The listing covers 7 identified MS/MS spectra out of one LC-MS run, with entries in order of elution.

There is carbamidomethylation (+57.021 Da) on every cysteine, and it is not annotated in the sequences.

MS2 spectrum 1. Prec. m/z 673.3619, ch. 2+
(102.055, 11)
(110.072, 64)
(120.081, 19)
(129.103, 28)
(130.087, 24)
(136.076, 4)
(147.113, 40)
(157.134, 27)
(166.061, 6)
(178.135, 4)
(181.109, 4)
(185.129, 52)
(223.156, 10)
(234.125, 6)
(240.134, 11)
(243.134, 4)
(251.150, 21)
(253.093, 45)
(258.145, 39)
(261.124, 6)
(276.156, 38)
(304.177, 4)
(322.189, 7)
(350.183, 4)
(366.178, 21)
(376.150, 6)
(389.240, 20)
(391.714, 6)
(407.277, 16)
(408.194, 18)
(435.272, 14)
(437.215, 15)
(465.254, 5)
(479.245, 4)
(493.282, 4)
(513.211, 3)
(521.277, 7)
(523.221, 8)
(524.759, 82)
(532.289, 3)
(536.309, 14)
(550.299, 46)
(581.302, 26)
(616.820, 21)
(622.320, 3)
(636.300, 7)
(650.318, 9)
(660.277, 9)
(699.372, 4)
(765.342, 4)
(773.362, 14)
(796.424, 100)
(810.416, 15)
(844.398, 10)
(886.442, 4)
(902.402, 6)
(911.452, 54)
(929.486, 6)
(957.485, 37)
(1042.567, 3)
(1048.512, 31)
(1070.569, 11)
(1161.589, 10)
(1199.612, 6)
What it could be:
  IALHDPYFIEK: 0.99
Modifications: none
Chemical formula: C65H96N14O17
Theoretical neutral mass: 1344.7078 Da
Share of listed intensity explained: 91%
Cleavages seen: 10 of 10
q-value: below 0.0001
Neutral mass: 1344.709 Da
Ions assigned: y1 = 147.113, y2 = 276.156, y3 = 389.240, y4 = 536.309, y5 = 699.372, y6 = 796.424, y7 = 911.452, y8 = 1048.512, y8^2 = 524.759, y9 = 1161.589, y9^2 = 581.302, y10^2 = 616.820, b2 = 185.129, b4 = 435.272, b5 = 550.299, b7 = 810.416, b8 = 957.485, b8^2 = 479.245, b9 = 1070.569, b10 = 1199.612, y1-H2O = 129.103, y1-NH3 = 130.087, y2-H2O = 258.145, b5-H2O = 532.289, a2 = 157.134, a4 = 407.277, a8 = 929.486, a9 = 1042.567, int. LH-CO = 223.156, int. IE = 243.134, int. LH = 251.150, int. HD = 253.093, int. PY = 261.124, int. ALH = 322.189, int. LHD = 366.178, int. DPY = 376.150, int. PYF = 408.194, int. ALHD = 437.215, int. HDPY = 513.211, int. PYFI = 521.277, int. DPYF = 523.221, int. PYFIE = 650.318, imm(E) = 102.055, imm(H) = 110.072, imm(F) = 120.081, imm(Y) = 136.076

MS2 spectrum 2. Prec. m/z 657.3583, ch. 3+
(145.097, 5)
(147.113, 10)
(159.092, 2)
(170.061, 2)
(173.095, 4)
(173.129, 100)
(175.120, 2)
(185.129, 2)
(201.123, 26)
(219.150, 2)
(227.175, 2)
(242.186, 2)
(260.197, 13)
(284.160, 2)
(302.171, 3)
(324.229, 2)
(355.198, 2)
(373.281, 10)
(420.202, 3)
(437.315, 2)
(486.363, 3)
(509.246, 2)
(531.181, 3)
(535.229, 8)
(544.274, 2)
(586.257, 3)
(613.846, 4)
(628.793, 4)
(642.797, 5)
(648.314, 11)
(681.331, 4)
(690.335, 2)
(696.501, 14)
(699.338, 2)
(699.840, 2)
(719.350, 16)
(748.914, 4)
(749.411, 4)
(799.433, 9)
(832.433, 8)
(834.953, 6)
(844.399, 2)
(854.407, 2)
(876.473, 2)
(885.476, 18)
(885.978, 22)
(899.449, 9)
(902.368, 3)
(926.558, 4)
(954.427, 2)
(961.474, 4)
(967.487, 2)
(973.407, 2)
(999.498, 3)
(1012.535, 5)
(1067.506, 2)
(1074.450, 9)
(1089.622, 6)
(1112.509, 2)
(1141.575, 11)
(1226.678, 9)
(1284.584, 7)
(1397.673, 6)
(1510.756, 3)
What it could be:
  TVTATGNVHYDDPLIILK: 0.99
Modifications: none
Chemical formula: C89H144N22O28
Theoretical neutral mass: 1969.0520 Da
Share of listed intensity explained: 65%
Cleavages seen: 12 of 17
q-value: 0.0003
Neutral mass: 1969.053 Da
Ions assigned: y1 = 147.113, y2 = 260.197, y3 = 373.281, y4 = 486.363, y6 = 696.501, y8 = 926.558, y9 = 1089.622, y10 = 1226.678, y10^2 = 613.846, y13^2 = 748.914, y14^2 = 799.433, y15^2 = 834.953, y16^2 = 885.476, b2 = 201.123, b3 = 302.171, y2-H2O = 242.186, y16-H2O^2 = 876.473, b3-H2O = 284.160, b4-H2O = 355.198, a2 = 173.129, int. TA-CO = 145.097, int. TA = 173.095, int. LI = 227.175, int. PLI = 324.229, int. PLII = 437.315, int. HYDD = 531.181, y13^2 13C = 749.411, y16^2 13C = 885.978

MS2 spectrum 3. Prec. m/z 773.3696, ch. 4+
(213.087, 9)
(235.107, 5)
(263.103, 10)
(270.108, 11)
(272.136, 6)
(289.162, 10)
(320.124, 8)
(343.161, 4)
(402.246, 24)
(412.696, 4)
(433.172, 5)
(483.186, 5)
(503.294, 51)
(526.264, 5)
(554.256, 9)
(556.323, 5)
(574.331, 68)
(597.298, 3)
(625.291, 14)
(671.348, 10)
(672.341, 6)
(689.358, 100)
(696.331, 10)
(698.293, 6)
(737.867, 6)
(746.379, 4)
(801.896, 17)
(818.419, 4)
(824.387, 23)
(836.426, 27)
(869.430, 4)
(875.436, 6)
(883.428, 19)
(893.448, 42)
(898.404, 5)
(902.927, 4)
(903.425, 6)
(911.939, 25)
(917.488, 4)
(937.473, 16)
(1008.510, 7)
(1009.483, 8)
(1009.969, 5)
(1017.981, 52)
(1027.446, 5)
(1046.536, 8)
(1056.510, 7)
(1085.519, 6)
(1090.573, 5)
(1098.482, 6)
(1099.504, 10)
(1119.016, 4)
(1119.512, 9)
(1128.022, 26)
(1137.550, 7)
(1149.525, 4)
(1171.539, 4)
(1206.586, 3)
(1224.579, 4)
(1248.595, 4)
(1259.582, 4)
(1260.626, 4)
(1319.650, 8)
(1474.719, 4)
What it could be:
  VMWHAAQIAESIHQYGPDYGFDATINR: 0.99
Modifications: none
Chemical formula: C139H200N38O41S
Theoretical neutral mass: 3089.4454 Da
Share of listed intensity explained: 89%
Cleavages seen: 21 of 26
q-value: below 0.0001
Neutral mass: 3089.449 Da
Ions assigned: y2 = 289.162, y3 = 402.246, y4 = 503.294, y5 = 574.331, y6 = 689.358, y7 = 836.426, y8 = 893.448, y9 = 1056.510, y10 = 1171.539, b4 = 554.256, b5 = 625.291, b6 = 696.331, b7 = 824.387, b7^2 = 412.696, b8 = 937.473, b9 = 1008.510, b10 = 1137.550, b11 = 1224.579, b13 = 1474.719, b13^2 = 737.867, b14^2 = 801.896, b15^2 = 883.428, b16^2 = 911.939, b18^2 = 1017.981, b19^2 = 1099.504, b20^2 = 1128.022, y2-NH3 = 272.136, y5-H2O = 556.323, y6-H2O = 671.348, y7-H2O = 818.419, y8-H2O = 875.436, b12-H2O = 1319.650, b16-H2O^2 = 902.927, b16-NH3^2 = 903.425, b20-H2O^2 = 1119.016, a4 = 526.264, a5 = 597.298, int. PD = 213.087, int. FD-CO = 235.107, int. FD = 263.103, int. GPD = 270.108, int. GFD = 320.124, int. YGPD = 433.172, int. DYGF = 483.186, y6-H2O 13C = 672.341, b20-H2O^2 13C = 1119.512

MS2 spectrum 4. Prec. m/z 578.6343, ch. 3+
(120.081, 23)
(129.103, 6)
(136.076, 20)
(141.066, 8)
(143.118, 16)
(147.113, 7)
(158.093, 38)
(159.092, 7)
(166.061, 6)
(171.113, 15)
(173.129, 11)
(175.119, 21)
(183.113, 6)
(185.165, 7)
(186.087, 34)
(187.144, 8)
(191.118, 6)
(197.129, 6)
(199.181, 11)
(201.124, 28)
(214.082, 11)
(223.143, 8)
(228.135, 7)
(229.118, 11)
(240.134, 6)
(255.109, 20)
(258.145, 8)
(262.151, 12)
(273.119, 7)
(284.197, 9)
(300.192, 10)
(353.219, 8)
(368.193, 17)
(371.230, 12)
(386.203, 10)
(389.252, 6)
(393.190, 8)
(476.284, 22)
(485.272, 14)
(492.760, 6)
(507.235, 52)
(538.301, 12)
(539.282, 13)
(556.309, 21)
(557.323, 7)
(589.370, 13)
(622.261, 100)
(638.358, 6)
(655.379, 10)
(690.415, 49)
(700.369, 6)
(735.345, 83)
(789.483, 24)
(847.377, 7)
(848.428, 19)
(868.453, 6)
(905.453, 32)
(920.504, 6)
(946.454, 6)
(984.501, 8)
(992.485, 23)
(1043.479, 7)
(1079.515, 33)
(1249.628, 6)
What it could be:
  NASLVAVSSGLLDNMSR: 0.99
Modifications: none
Chemical formula: C71H124N22O26S
Theoretical neutral mass: 1732.8778 Da
Share of listed intensity explained: 70%
Cleavages seen: 15 of 16
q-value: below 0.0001
Neutral mass: 1732.881 Da
Ions assigned: y1 = 175.119, y2 = 262.151, y3 = 393.190, y4 = 507.235, y5 = 622.261, y6 = 735.345, y7 = 848.428, y8 = 905.453, y9 = 992.485, y10 = 1079.515, y12 = 1249.628, b2 = 186.087, b3 = 273.119, b4 = 386.203, b5 = 485.272, b6 = 556.309, b7 = 655.379, b3-H2O = 255.109, b4-H2O = 368.193, b6-H2O = 538.301, b6-NH3 = 539.282, b10-H2O = 868.453, a2 = 158.093, int. VA-CO = 143.118, int. VA = 171.113, int. SL-CO = 173.129, int. SL-H2O = 183.113, int. SL = 201.124, int. LD = 229.118, int. AVS-H2O = 240.134, int. AVS = 258.145, int. LVA = 284.197, int. SLV = 300.192, int. ASLV = 371.230, a2 13C = 159.092

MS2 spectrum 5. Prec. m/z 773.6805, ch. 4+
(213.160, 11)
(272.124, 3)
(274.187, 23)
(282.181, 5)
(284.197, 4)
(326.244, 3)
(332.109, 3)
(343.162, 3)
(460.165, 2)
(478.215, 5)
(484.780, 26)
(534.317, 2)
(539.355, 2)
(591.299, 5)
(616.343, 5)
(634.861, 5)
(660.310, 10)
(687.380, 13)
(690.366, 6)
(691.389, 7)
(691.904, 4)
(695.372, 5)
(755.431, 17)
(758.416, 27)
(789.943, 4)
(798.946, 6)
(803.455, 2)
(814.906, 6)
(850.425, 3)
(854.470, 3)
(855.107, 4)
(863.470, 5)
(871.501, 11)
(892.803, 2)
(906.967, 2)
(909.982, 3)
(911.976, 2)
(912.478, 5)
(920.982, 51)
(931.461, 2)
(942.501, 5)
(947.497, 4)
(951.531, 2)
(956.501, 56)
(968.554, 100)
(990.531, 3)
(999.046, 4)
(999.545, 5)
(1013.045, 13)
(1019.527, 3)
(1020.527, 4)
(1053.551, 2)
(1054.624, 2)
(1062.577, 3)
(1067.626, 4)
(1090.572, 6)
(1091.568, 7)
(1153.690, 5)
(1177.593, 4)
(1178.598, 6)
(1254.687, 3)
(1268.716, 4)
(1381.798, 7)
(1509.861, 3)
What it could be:
  VLALAAIHHQVDIQSEDALVPLAANLDVR: 0.99
Modifications: none
Chemical formula: C137H227N39O42
Theoretical neutral mass: 3090.6826 Da
Share of listed intensity explained: 77%
Cleavages seen: 19 of 28
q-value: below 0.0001
Neutral mass: 3090.693 Da
Ions assigned: y2 = 274.187, y5 = 616.343, y6 = 687.380, y7 = 758.416, y8 = 871.501, y9 = 968.554, y9^2 = 484.780, y10 = 1067.626, y10^2 = 534.317, b2 = 213.160, b3 = 284.197, b6 = 539.355, b10 = 1054.624, b11 = 1153.690, b12 = 1268.716, b12^2 = 634.861, b13 = 1381.798, b14 = 1509.861, b14^2 = 755.431, b15^2 = 798.946, b16^2 = 863.470, b17^2 = 920.982, b18^2 = 956.501, b19^2 = 1013.045, b20^2 = 1062.577, y8-NH3 = 854.470, y9-NH3 = 951.531, b15-H2O^2 = 789.943, b17-H2O^2 = 911.976, b18-H2O^2 = 947.497, int. PLA = 282.181, int. SED = 332.109, int. QVD = 343.162, int. QSED = 460.165

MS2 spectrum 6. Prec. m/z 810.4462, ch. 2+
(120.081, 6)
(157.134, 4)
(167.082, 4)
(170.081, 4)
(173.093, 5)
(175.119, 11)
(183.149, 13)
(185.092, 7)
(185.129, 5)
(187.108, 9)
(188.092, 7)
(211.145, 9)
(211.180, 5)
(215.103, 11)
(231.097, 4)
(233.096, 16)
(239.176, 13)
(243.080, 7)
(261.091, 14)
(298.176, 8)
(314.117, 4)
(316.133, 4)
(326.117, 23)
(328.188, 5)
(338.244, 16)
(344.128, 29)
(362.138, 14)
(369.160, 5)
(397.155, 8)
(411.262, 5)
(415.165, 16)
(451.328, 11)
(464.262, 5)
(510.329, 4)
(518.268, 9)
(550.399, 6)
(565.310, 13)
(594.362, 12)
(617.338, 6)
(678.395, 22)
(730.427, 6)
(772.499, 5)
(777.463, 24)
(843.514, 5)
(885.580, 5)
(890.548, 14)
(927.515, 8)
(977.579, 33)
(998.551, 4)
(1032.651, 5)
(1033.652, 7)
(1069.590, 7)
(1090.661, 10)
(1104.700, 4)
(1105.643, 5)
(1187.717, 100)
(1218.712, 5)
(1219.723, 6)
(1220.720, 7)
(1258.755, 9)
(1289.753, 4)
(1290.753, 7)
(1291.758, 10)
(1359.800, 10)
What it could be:
  EMTAPLSLVITAFAR: 0.99
Modifications: none
Chemical formula: C73H122N18O21S
Theoretical neutral mass: 1618.8753 Da
Share of listed intensity explained: 60%
Cleavages seen: 11 of 14
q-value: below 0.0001
Neutral mass: 1618.878 Da
Ions assigned: y1 = 175.119, y4 = 464.262, y5 = 565.310, y6 = 678.395, y7 = 777.463, y8 = 890.548, y9 = 977.579, y10 = 1090.661, y11 = 1187.717, y11^2 = 594.362, y12 = 1258.755, y13 = 1359.800, b2 = 261.091, b3 = 362.138, b2-H2O = 243.080, b3-H2O = 344.128, b4-H2O = 415.165, a2 = 233.096, int. TA = 173.093, int. PL-CO = 183.149, int. PL = 211.145, int. PLS = 298.176, int. PLSL = 411.262, int. PLSLV = 510.329, imm(F) = 120.081

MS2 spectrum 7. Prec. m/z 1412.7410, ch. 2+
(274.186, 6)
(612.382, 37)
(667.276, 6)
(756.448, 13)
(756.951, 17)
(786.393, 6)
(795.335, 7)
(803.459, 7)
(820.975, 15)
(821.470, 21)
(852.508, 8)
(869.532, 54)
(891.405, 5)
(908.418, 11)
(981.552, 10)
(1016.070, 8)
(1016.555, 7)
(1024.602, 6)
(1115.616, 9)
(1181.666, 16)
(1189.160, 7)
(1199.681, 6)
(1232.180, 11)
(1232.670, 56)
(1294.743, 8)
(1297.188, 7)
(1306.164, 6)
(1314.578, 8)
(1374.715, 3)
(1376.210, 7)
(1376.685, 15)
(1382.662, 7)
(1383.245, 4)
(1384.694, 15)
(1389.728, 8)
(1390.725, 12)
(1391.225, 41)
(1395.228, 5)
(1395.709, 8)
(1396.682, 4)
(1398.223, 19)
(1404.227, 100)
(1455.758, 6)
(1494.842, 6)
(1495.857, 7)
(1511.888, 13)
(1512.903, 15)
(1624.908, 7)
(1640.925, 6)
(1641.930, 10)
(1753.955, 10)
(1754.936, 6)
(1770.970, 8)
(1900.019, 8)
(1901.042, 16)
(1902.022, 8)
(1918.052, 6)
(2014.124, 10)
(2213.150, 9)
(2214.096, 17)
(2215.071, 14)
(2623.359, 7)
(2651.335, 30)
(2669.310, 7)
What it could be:
  MTESFAQLFEESLLSIETRPGAIVR: 0.90
Modifications: none
Chemical formula: C125H202N32O40S
Theoretical neutral mass: 2823.4477 Da
Share of listed intensity explained: 49%
Cleavages seen: 9 of 24
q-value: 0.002
Neutral mass: 2823.467 Da
Ions assigned: y2 = 274.186, y6 = 612.382, y8 = 869.532, y14 = 1511.888, y14^2 = 756.448, y15 = 1640.925, y15^2 = 820.975, y22^2 = 1232.180, b6 = 667.276, b7 = 795.335, b8 = 908.418, y8-NH3 = 852.508, y9-NH3 = 981.552, y11-NH3 = 1181.666, y12-NH3 = 1294.743, y17-NH3 = 1900.019, p-NH3^2 = 1404.227, y14^2 13C = 756.951, y15^2 13C = 821.470, y14 13C = 1512.903, y15 13C = 1641.930, y17-NH3 13C = 1901.042, y17-NH3 13C2 = 1902.022

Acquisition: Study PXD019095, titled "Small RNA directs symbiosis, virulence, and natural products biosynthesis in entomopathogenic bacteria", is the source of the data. Sample from Photorhabdus laumondii. The digesting enzyme was trypsin. Tandem mass spectra were obtained on Q Exactive.